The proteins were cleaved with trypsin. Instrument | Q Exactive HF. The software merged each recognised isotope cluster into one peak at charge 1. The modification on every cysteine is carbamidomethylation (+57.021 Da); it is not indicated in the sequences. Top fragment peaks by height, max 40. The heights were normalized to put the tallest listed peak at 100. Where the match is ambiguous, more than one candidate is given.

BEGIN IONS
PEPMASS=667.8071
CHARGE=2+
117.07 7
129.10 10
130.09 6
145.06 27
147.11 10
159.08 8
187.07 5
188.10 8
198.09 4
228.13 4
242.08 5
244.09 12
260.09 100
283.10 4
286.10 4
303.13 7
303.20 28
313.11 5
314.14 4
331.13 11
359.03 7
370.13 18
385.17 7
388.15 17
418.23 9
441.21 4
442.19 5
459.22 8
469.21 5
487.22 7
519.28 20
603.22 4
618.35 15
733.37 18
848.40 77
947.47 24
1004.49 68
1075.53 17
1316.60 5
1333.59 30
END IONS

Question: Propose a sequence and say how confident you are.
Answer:
1. SGDAGVDDVTDGVK - 0.99

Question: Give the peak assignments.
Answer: a2 (117.07); y1-H2O (129.10); y1-NH3 (130.09); b2 (145.06); y1 (147.11); int(DA-CO) (159.08); int(DA) (187.07); int(AGV) (228.13); b3-H2O (242.08); int(GDA) (244.09); b3 (260.09); a4 (303.13); y3 (303.20); b4-H2O (313.11); b4 (331.13); b5-H2O (370.13); b5 (388.15); y4 (418.23); a6 (459.22); b6-H2O (469.21); b6 (487.22); y5 (519.28); y6 (618.35); y7 (733.37); y8 (848.40); y9 (947.47); y10 (1004.49); y11 (1075.53)

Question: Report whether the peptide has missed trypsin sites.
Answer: No site was missed.

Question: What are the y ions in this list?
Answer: y1, y3, y4, y5, y6, y7, y8, y9, y10 and y11.

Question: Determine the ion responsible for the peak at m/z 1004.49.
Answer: m/z 1004.49 = y10; the last 10 residues (GVDDVTDGVK), charge 1+.

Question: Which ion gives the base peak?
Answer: The m/z 260.09 peak is b3, meaning the first 3 residues (SGD), charge 1+.